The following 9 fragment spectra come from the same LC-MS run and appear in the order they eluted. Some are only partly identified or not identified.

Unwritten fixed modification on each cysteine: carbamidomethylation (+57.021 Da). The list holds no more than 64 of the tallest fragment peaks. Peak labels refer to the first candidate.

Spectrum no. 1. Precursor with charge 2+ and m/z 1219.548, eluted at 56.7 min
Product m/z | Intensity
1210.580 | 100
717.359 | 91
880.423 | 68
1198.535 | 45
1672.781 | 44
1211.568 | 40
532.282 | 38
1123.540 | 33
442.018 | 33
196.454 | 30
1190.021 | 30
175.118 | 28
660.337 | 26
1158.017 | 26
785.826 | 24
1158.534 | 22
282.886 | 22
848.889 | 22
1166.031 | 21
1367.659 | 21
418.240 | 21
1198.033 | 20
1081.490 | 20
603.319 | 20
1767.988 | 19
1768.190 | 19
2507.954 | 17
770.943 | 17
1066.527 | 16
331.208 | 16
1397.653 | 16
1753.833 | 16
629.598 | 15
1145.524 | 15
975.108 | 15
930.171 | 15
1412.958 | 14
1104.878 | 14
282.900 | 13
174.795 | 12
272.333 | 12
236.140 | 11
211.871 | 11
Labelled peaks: y_1 +R (175.118); y_3 +GV (331.208); y_4 +S (418.240); y_6 +GG (532.282); y_7 +A (603.319); y_8 +G (660.337); y_9 +G (717.359); y_10 +Y (880.423); y_12 +SV (1066.527); y_13 +G (1123.540); y_14 +S (1210.580); y_26-H2O²⁺ (1166.031)
Proposed peptides:
  SM[Oxidation]SSGGYGGGGRRSGSVYGGAGGSGVR at M+2: high
Order taken from the database: S1-R13, S16-V17, G25-V26

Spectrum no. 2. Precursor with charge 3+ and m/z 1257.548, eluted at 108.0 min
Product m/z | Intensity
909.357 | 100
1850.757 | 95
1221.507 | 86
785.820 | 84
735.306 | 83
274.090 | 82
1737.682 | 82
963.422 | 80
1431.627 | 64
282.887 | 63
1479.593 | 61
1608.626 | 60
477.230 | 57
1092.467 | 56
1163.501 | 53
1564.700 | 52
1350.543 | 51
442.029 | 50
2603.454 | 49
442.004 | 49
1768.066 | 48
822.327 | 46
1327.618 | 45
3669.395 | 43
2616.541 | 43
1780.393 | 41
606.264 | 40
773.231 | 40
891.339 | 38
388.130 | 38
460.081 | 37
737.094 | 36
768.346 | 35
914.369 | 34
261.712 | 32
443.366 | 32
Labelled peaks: y_4 (477.230); y_5 +E (606.264); y_8 +EVE (963.422); y_9 +E (1092.467); y_10 +E (1221.507); y_11 +E (1350.543); y_12 +E (1479.593); y_13 +E (1608.626); y_14 +E (1737.682); y_15 +I (1850.757); b_7 (822.327); b_8 +S (909.357); b_8-H2O (891.339)
Proposed peptides:
  KCEESTSSPGVSNSIGEGIIEEEEEEEVEEESNK at M+1: moderate
  KCEESTSSPGVSN[Deamidated]SIGEGIIEEEEEEEVEEESNK: very low

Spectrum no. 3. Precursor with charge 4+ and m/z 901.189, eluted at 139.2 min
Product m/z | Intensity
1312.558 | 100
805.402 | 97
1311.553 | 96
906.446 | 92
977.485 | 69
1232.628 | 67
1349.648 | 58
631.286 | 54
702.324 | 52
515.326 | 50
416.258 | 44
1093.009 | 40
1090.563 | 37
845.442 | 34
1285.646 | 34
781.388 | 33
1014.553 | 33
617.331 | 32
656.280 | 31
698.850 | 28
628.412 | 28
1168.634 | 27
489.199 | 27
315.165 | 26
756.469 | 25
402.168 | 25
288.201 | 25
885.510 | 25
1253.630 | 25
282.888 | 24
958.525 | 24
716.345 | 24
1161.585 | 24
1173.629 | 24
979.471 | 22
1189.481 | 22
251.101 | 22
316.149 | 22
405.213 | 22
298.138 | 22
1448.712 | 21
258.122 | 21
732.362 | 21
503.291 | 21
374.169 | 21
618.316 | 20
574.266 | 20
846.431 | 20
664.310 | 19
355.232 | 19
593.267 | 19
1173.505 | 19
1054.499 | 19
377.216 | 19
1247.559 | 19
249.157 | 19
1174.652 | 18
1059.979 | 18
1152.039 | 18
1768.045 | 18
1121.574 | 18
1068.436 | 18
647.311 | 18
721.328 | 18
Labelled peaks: y_8 (805.402); y_9 +T (906.446); y_10 +A (977.485); y_11 +L (1090.563); y_12 +Y (1253.630); b_3 +TNV (315.165); b_6 +ANF (647.311); b_22²⁺ (1093.009); y_12-H2O²⁺ (618.316); b_3-NH3 (298.138); b_16-H2O²⁺ (781.388); b_24-NH3²⁺ (1247.559)
Proposed peptides:
  TNVANFPGHSGPVTSIAFSENGYYLATGAQDSSLK at M+1: low

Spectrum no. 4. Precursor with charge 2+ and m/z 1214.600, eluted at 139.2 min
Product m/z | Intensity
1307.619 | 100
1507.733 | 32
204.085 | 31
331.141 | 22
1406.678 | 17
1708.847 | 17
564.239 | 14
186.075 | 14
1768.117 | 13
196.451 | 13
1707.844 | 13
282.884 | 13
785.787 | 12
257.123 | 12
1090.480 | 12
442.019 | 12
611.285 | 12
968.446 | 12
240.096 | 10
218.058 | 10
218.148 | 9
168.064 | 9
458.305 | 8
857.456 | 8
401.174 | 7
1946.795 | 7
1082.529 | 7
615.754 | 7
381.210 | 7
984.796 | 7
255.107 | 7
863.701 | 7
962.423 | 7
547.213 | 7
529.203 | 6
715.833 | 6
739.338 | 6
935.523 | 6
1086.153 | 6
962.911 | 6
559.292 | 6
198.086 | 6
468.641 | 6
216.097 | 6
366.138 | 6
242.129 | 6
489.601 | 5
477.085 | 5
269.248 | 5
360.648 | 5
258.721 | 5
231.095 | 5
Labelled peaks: y_2 +AK (218.148); y_5 +MFD (611.285); y_6 +Q (739.338); y_8 +TQ (968.446); y_11 +PEL (1307.619); y_12 +V (1406.678); y_13 +T (1507.733); y_15 +SL (1707.844); b_4 (401.174); b_5 +Y (564.239); b_3-H2O (255.107); b_5-NH3 (547.213); y_15+i (1708.847)
Proposed peptides:
  GSQQYRSLTVPELTQQMFDAK at M+1: very high
Order taken from the database: G1-Q4, S7-L8, P11-L13, T14-Q15, M17-D19, A20-K21

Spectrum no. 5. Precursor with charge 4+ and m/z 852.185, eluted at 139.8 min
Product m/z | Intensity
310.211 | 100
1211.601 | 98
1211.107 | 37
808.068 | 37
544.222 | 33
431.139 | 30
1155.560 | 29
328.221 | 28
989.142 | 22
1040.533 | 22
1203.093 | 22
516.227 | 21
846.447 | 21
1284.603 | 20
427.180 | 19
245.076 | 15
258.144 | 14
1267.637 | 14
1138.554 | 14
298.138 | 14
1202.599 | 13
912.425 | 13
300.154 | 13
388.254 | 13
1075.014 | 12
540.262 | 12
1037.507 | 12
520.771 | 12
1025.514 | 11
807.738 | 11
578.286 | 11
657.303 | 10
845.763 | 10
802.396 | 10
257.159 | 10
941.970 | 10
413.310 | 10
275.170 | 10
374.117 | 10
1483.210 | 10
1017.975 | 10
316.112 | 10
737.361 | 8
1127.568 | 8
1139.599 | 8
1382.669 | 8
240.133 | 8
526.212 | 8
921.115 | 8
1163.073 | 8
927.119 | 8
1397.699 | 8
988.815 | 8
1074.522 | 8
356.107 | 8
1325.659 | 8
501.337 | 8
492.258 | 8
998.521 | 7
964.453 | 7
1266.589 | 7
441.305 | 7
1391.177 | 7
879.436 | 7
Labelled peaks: y_2 +QK (275.170); y_3 +L (388.254); y_4 +I (501.337); y_7 +SEE (846.447); y_8²⁺ +H (492.258); y_9 +G (1040.533); y_9²⁺ (520.771); y_10 +N[Deamidated] (1155.560); y_10²⁺ (578.286); y_11 +E (1284.603); y_12 +I (1397.699); y_16²⁺ (941.970); y_17²⁺ +I (998.521); y_20²⁺ +AEE (1163.073); y_21²⁺ +P (1211.601); y_21³⁺ (808.068); y_22³⁺ +L (845.763); y_23²⁺ +D (1325.659); y_24³⁺ +E (927.119); y_26²⁺ +GE (1483.210); y_26³⁺ (989.142); b_3 +ITI (328.221); b_4 +I (441.305); y_2-H2O (257.159); y_2-NH3 (258.144); y_11-H2O (1266.589); y_21-H2O²⁺ (1202.599); b_3-H2O (310.211); b_22-H2O²⁺ (1203.093); a_4 (413.310); int. ED (245.076); int. PAE (298.138); int. IGE (300.154); int. GEE (316.112); int. EED-H2O (356.107); int. EED (374.117); int. PAEE (427.180); int. GEED (431.139); int. PAEEI (540.262)
Proposed peptides:
  ITIIGEEDLPAEEIKEDLIEN[Deamidated]GHSEEILQK: very high
Order taken from the database: I1-I3, G5-E6, A11-E13, K15-L18, S24-E26, Q29-K30

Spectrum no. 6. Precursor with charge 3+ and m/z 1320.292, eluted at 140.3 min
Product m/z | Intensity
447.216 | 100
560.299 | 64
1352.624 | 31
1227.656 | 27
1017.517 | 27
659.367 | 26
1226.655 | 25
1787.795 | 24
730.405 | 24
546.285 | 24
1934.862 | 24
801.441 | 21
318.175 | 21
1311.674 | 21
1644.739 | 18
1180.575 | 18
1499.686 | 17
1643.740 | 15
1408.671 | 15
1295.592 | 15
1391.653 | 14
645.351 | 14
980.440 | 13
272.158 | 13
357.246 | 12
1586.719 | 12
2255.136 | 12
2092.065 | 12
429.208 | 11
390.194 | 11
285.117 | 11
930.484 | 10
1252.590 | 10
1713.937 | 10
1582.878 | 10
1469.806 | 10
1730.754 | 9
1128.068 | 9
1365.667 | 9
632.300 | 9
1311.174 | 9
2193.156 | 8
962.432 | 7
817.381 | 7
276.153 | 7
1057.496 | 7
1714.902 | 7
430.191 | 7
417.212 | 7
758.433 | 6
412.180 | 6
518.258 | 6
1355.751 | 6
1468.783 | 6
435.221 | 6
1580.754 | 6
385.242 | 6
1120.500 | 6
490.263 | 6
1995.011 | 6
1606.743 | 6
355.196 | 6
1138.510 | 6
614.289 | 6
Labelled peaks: y_2 +EK (276.153); y_3 +N (390.194); y_4 +G (447.216); y_5 +I (560.299); y_6 +V (659.367); y_7 +A (730.405); y_8 +A (801.441); y_9 +E (930.484); y_10 +S (1017.517); y_11 +Y (1180.575); y_12 +D (1295.592); y_13 +G (1352.624); y_14 +F (1499.686); y_15 +S (1586.719); y_16 +G (1643.740); y_18 +GS (1787.795); y_19 +F (1934.862); b_4 (355.196); b_5 +Y (518.258); b_7 +GG (632.300); b_10 +AGG (817.381); b_11 +Y (980.440); b_13 +GT (1138.510); y_4-H2O (429.208); y_4-NH3 (430.191); b_7-H2O (614.289); b_11-H2O (962.432); b_13-H2O (1120.500); a_5 (490.263); y_16+i (1644.739)
Proposed peptides:
  APSVYGGAGGYGTRISQSQSVFGSGSFGDYSEAAVIGNEK at M+1: high
Order taken from the database: A1-V4, A8-G10, G12-T13, R14-V21, G23-S24, E39-K40

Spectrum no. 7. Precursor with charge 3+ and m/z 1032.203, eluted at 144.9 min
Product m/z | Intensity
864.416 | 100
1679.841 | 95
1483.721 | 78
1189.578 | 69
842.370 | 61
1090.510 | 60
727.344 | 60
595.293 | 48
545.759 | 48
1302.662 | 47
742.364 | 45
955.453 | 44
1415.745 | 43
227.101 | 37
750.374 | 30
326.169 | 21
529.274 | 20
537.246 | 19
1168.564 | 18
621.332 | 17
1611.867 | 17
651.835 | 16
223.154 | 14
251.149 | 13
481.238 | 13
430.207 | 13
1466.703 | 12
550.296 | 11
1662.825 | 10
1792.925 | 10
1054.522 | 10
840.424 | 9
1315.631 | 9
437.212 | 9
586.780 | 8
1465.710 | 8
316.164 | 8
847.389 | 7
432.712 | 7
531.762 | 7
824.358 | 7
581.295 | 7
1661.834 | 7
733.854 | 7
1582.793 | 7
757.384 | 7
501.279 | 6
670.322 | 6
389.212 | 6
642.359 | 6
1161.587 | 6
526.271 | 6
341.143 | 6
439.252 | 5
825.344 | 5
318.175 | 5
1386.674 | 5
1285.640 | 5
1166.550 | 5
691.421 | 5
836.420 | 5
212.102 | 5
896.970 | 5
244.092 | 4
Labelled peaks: y_3 +GNK (318.175); y_4 +A (389.212); y_5 +H (526.271); y_7 +GS (670.322); y_8 +G (727.344); y_9 +N[Deamidated] (842.370); y_10 +I (955.453); y_11 +V (1054.522); y_12 +N (1168.564); y_13 +F (1315.631); y_14 +A (1386.674); y_15 +P (1483.721); y_15²⁺ (742.364); y_16 +V (1582.793); y_17 +P (1679.841); y_17²⁺ (840.424); y_18 +L (1792.925); y_18²⁺ (896.970); b_2 +HI (251.149); b_4 +AD (437.212); b_5 +L (550.296); b_6 +A (621.332); b_7 +E (750.374); b_8 +N (864.416); b_8²⁺ (432.712); b_9²⁺ +P (481.238); b_10 +E (1090.510); b_10²⁺ (545.759); b_11 +V (1189.578); b_11²⁺ (595.293); b_12 +I (1302.662); b_12²⁺ (651.835); b_13 +L (1415.745); b_15 +PV (1611.867); y_9-H2O (824.358); y_9-NH3 (825.344); y_15-H2O (1465.710); y_15-NH3 (1466.703); y_15-NH3²⁺ (733.854); y_17-H2O (1661.834); y_17-NH3 (1662.825); b_8-NH3 (847.389); b_10-NH3²⁺ (537.246); b_11-NH3²⁺ (586.780); b_12-NH3 (1285.640); a_2 (223.154); a_8 (836.420); a_11 (1161.587); int. NP (212.102); int. PE (227.101); int. EN (244.092); int. PAF (316.164); int. PEV (326.169); int. ENP (341.143); int. PAFN (430.207); int. PEVI (439.252); int. PAFNV (529.274); int. PAFNVI (642.359)
Proposed peptides:
  HIADLAENPEVILPVPAFNVIN[Deamidated]GGSHAGNK: very high
Order taken from the database: H1-I2, A3-D4, G24-S25, G28-K30

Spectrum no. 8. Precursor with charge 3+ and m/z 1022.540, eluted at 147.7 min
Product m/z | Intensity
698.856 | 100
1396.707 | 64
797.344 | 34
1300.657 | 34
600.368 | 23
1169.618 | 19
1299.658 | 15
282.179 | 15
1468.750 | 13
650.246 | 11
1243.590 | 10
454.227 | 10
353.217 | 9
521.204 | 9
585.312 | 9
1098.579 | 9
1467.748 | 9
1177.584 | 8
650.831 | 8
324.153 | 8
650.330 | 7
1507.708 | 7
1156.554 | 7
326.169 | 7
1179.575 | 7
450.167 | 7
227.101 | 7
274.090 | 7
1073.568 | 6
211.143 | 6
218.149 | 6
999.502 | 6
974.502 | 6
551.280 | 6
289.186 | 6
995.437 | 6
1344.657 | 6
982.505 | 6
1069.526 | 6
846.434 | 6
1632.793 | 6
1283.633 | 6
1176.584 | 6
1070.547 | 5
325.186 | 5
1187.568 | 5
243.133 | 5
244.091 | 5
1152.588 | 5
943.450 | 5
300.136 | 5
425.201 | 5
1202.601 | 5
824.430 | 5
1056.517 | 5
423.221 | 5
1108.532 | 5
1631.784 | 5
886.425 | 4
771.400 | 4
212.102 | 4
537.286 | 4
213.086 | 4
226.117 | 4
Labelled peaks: y_2 +AK (218.149); y_3 +A (289.186); y_6 +PTL (600.368); y_8 +MD (846.434); y_9 +Q (974.502); y_10 +V (1073.568); y_10²⁺ (537.286); y_11 +E (1202.601); y_12 +P (1299.658); y_12²⁺ (650.330); y_13 +P (1396.707); y_13²⁺ (698.856); y_14 +A (1467.748); b_9 (999.502); b_10 +V (1098.579); b_11 +A (1169.618); b_12 +M (1300.657); b_11-NH3 (1152.588); b_12-NH3 (1283.633); int. PN (212.102); int. DP (213.086); int. PE (227.101); int. LE (243.133); int. LAP (282.179); int. PPE (324.153); int. PNL (325.186); int. PEV (326.169); int. ALAP (353.217); int. PPEV (423.221); int. PNLE (454.227); int. PPEVQ (551.280); y_12²⁺+i (650.831); y_14+i (1468.750)
Proposed peptides:
  LIGDPNLEFVAMP[Oxidation]ALAPPEVQMDPTLAAK at M+1: moderate
  LIGDPNLEFVAM[Oxidation]PALAPPEVQMDPTLAAK at M+1: very low

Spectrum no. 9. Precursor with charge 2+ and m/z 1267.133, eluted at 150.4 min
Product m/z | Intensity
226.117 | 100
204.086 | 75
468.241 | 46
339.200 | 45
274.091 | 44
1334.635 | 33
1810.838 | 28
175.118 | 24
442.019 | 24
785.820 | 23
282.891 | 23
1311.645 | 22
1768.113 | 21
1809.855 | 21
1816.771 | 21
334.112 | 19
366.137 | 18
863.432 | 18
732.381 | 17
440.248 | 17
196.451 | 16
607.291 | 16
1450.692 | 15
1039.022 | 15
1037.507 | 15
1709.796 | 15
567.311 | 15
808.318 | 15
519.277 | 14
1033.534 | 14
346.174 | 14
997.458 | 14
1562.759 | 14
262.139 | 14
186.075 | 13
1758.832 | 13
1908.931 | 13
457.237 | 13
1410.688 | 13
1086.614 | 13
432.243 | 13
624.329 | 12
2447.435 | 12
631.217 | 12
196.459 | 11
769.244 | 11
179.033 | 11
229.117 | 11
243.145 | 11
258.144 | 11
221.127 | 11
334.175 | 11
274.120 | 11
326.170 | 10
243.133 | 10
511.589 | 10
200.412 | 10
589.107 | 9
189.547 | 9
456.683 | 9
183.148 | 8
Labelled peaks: y_2 +DK (262.139); y_4 +AV (432.243); y_5 +S (519.277); y_7 +NV (732.381); y_8 +M (863.432); y_10 +GI (1033.534); y_13 +DAN[Deamidated] (1334.635); y_15 +DI (1562.759); y_16 +F (1709.796); y_17 +T (1810.838); b_6 (624.329)
Proposed peptides:
  GVPQIEVTFDIDAN[Deamidated]GIMNVSAVDK: high
Order taken from the database: G1-E6, D10-I11, D12-N14, G15-I16, N18-V19, A21-V22, D23-K24

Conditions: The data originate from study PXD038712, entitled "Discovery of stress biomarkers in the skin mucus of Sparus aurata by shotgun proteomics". Origin (species): Sparus aurata. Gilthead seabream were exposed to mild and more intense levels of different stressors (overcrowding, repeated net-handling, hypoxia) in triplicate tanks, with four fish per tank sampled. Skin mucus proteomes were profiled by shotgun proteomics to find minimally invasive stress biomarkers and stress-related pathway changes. Sample conditions: material: skin mucus; treatment: hypoxia. Peptides were produced with trypsin as the protease. The mass spectrometer was Q Exactive.